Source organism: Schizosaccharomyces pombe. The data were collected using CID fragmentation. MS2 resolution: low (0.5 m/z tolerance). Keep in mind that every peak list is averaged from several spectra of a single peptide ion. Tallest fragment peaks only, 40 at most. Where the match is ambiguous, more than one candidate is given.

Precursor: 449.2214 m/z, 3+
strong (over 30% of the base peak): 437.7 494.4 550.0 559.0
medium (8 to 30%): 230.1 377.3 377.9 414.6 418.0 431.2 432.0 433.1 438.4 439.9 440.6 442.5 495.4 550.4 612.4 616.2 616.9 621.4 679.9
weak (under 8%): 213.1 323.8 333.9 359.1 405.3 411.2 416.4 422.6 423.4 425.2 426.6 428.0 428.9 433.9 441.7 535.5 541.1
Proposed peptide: NDESFSLQHLR (confidence 0.99)
Modified residues: none; Molecular formula: C57H88N18O20; Matched intensity: 41%; Bonds covered: 6 of 10; Species: Schizosaccharomyces pombe; Residues whose order the peaks leave open: S4-F5, L7-Q8, H9-R11
Labelled peaks: 230.1 is b2, 333.9 is y5 2+, 359.1 is b3, 377.3 is y6 2+, 425.2 is y3, 494.4 is y8 2+, 550.0 is y9-H2O 2+, 559.0 is y9 2+, 616.2 is y10 2+